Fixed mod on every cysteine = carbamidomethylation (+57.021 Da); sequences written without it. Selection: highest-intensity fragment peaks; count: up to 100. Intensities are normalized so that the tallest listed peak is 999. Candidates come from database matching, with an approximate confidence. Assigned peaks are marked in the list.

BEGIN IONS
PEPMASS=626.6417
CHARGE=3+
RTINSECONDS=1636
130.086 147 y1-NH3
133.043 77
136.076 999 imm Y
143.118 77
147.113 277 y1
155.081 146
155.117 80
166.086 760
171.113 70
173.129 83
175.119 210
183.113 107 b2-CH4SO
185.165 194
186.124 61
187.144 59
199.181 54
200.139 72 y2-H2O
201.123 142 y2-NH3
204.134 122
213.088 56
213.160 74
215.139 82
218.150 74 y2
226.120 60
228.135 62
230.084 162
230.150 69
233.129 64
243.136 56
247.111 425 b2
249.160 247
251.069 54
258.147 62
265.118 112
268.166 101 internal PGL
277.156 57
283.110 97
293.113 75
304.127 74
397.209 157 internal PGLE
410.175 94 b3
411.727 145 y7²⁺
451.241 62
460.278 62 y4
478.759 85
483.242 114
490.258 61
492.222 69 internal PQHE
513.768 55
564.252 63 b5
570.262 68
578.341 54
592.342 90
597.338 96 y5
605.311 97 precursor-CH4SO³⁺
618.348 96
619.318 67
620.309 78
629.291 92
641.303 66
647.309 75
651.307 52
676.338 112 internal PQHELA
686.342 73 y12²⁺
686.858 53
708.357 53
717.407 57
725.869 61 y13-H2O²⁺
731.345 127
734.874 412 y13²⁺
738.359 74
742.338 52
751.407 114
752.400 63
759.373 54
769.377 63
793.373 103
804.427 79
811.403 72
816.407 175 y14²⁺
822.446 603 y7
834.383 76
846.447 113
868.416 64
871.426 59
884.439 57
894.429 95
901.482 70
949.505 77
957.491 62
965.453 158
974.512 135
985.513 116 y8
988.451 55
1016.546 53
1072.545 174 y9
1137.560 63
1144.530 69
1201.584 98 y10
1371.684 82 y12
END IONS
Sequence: VM(+15.99)YPGLESYPQHELAK
Confidence in the match: confident
Other contenders: none
Explained intensity: 43%

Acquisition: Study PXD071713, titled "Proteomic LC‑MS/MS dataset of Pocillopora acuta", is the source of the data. The sample was sourced from Pocillopora acuta. Sample details: material: whole larvae (pool of 10); time: stage 4 settler. The peptides result from digestion with trypsin. MS2 spectra: HCD, acquired on Q Exactive HF.